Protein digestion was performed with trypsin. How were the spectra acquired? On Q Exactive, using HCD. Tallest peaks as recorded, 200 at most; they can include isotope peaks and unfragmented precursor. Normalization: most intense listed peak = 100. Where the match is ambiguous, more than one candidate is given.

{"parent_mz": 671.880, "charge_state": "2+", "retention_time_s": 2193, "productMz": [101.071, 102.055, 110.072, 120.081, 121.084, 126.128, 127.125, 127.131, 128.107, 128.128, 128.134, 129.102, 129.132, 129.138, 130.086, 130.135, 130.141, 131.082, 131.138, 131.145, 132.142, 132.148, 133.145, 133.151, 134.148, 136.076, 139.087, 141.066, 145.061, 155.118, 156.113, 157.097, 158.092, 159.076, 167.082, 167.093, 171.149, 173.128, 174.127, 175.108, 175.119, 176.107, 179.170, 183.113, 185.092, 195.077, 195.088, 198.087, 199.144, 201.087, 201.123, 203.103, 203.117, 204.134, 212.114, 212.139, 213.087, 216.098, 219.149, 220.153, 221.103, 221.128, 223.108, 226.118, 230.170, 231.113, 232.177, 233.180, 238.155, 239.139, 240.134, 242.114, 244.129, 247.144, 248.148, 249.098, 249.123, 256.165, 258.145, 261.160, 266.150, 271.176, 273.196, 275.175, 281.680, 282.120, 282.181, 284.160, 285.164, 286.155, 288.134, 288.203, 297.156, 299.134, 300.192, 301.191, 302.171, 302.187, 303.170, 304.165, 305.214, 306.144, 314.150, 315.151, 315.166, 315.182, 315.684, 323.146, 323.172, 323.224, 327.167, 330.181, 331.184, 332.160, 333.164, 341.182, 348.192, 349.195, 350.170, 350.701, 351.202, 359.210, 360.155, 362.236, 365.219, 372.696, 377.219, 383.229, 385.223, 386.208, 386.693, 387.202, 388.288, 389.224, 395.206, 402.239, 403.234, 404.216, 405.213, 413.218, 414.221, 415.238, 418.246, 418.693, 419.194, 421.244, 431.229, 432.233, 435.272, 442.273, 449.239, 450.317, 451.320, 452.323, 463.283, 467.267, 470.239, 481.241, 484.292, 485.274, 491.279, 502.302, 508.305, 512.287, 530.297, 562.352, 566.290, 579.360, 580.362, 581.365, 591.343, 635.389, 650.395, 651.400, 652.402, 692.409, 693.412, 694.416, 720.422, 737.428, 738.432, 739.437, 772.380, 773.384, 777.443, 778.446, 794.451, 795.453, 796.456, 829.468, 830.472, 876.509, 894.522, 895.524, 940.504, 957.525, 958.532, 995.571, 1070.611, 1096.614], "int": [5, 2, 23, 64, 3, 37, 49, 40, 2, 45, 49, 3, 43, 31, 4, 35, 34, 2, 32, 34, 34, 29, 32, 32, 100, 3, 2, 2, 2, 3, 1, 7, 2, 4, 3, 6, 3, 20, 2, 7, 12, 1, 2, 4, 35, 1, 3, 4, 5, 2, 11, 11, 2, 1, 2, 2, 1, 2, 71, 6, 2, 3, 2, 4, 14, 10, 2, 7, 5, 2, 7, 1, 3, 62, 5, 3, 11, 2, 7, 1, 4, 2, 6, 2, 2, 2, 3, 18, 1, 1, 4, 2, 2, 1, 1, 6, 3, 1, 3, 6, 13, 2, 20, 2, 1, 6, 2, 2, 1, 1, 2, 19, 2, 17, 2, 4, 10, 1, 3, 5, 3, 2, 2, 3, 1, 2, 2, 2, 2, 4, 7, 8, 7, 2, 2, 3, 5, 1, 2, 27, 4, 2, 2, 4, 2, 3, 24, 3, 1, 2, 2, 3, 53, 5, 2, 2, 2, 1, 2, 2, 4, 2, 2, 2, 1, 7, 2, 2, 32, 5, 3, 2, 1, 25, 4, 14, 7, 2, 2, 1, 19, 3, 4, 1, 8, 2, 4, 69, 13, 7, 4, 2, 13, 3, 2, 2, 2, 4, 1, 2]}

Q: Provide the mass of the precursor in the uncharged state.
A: 1341.745 Da, where the mass equals 2 times (m/z − 1.00728).

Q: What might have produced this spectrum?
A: VFTTVGSAEK[+304.2071] - high, 99%

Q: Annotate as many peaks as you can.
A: {"134.15": "tag reporter", "219.15": "a2", "795.45": "y5", "120.08": "Imm-F", "247.14": "b2", "451.32": "y1", "128.13": "tag reporter", "127.13": "tag reporter", "128.13": "tag reporter", "129.13": "tag reporter", "127.13": "tag reporter", "126.13": "tag reporter", "185.09": "int TT-18", "130.14": "tag reporter", "132.14": "tag reporter", "131.15": "tag reporter", "130.14": "tag reporter", "580.36": "y2", "131.14": "tag reporter", "133.15": "tag reporter", "133.15": "tag reporter", "129.14": "tag reporter", "132.15": "tag reporter", "651.40": "y3", "431.23": "b4-18", "173.13": "int TV-28", "738.43": "y4", "330.18": "b3-18", "284.16": "int TTV-18", "332.16": "int FTT-18", "796.46": "y5 isotope", "894.52": "y6", "305.21": "intact tag", "203.10": "int TT", "201.12": "int TV", "249.12": "int FT", "348.19": "b3", "231.11": "int FT-18", "777.44": "y5-18", "258.15": "int TVG", "562.35": "y2-18", "157.10": "int VG", "175.11": "int TT-28", "240.13": "int TVG-18", "220.15": "a2 isotope", "581.37": "y2 isotope", "452.32": "y1 isotope", "248.15": "b2 isotope", "198.09": "int GSA-18", "183.11": "int TV-18", "652.40": "y3 isotope", "226.12": "int VGS-18", "995.57": "y7", "159.08": "int SA", "432.23": "b4-18 isotope", "121.08": "Imm-F isotope", "895.52": "y6 isotope", "221.13": "int FT-28", "302.17": "int TTV", "739.44": "y4 isotope", "421.24": "a4", "350.17": "int FTT", "244.13": "int VGS", "129.10": "int VG-28", "720.42": "y4-18", "331.18": "b3-18 isotope", "201.09": "int AE", "449.24": "b4", "1096.61": "y8", "778.45": "y5-18 isotope", "876.51": "y6-18", "131.08": "int SA-28", "141.07": "int SA-18", "102.06": "Imm-E", "333.16": "int FTT-18 isotope", "145.06": "int GS", "389.22": "y5-18^2+", "216.10": "int GSA", "285.16": "int TTV-18 isotope", "349.20": "b3 isotope", "315.17": "int VGSA", "530.30": "b5-18"}

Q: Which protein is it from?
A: Fatty acid synthase (FASN, P49327), residues 1695 to 1704.